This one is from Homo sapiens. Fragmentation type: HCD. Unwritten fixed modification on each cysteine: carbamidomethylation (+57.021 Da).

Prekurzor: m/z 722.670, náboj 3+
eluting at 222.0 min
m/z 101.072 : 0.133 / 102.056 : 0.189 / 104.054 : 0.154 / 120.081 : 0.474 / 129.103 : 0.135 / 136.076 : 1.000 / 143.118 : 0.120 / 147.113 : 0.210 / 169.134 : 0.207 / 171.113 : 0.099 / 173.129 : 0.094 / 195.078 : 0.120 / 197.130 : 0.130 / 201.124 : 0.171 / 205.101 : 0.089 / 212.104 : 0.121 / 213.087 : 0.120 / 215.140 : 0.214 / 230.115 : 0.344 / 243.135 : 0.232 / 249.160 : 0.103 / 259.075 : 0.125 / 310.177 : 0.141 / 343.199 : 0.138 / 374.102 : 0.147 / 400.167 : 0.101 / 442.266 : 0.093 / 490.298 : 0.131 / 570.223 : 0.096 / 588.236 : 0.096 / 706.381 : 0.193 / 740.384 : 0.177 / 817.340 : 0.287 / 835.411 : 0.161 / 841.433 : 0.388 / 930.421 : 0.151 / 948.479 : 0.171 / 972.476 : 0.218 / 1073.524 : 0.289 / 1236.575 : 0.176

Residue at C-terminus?
Lysine (K).

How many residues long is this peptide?
18 residues in total.

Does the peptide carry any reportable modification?
Yes, this peptide has oxidation on M2.

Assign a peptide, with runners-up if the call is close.
EM[Oxidation]DPVTQLYTMTSTLEYK
Est. probability: 99%
Alternatives: -

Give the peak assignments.
136.076 → Y immonium
841.433 → y7
230.115 → int(TQ)
1073.524 → y9
817.340 → b7
243.135 → int(LE)
972.476 → y8
215.140 → int(TL)
147.113 → y1
169.134 → int(PV-CO)
102.056 → a1
740.384 → y6
1236.575 → y10
201.124 → int(VT)
104.054 → M immonium
930.421 → b8
374.102 → b3-H2O
310.177 → y2
343.199 → int(TQL)
129.103 → y1-H2O
101.072 → Q immonium
197.130 → int(PV)
259.075 → b2-H2O
212.104 → int(TQ-H2O)
213.087 → b2-CH4SO
570.223 → b5-H2O
588.236 → b5
173.129 → int(VT-CO)
442.266 → int(VTQL)

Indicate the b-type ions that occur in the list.
b5, b7 and b8.